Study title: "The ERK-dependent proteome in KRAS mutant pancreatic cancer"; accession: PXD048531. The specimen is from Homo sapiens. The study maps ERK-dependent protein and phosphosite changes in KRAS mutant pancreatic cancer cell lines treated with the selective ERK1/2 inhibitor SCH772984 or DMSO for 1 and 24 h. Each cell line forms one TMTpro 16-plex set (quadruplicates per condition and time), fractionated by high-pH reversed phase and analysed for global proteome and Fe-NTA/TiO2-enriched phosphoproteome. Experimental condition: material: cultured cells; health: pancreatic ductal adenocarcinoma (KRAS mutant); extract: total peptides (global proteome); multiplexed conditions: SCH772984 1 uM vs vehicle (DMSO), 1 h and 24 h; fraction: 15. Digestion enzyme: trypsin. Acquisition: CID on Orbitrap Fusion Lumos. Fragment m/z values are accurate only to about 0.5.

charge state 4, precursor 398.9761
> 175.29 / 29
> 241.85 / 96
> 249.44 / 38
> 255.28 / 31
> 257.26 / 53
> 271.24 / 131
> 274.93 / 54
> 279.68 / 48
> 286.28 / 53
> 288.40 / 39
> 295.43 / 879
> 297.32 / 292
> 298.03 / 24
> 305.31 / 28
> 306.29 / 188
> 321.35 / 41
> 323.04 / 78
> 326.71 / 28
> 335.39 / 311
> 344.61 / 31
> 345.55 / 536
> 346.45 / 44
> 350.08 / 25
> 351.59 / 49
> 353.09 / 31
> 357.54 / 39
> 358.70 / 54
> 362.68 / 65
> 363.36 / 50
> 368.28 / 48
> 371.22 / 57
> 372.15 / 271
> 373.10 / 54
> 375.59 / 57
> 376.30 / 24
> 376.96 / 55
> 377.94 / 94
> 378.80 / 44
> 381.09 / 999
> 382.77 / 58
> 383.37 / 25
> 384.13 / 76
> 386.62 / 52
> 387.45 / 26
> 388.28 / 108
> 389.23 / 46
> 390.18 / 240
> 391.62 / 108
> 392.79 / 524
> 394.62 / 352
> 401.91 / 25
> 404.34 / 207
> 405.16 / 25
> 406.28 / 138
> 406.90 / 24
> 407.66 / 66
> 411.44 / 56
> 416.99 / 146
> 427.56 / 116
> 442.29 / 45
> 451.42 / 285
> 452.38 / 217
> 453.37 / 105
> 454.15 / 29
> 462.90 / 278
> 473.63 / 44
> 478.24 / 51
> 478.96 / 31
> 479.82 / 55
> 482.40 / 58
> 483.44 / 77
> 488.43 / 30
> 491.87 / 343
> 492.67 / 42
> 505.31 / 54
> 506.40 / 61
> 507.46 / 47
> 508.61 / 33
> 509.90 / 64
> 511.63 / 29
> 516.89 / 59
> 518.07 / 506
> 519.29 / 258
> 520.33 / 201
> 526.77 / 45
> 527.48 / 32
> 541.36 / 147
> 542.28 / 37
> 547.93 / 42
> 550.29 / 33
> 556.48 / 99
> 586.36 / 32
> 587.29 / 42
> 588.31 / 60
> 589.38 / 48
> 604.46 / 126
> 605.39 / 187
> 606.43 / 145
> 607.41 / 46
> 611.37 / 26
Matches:
1. [TMTpro]-VHQIAEEHGLR	99%
Modified residues: a TMTpro tag on the N-terminus
Calculated mass: 1591.8755 Da
Mass error: -0.1 ppm
Intensity explained: 20%
Backbone bonds with an ion: 7 of 10
From protein: DNA-binding protein SMUBP-2 (IGHMBP2, P38935)
Position in protein: 758-768
Fragment annotation: 394.62 -> precursor-18^4, 491.87 -> b_6^2, 335.39 -> b_3^2, 462.90 -> y_8^2, 404.34 -> b_1, 306.29 -> y_5^2, 541.36 -> b_2, 406.28 -> y_7^2, 427.56 -> b_5^2, 556.48 -> b_7^2, 482.40 -> y_4, 542.28 -> b_2 iso1, 611.37 -> y_5, 405.16 -> b_1 iso1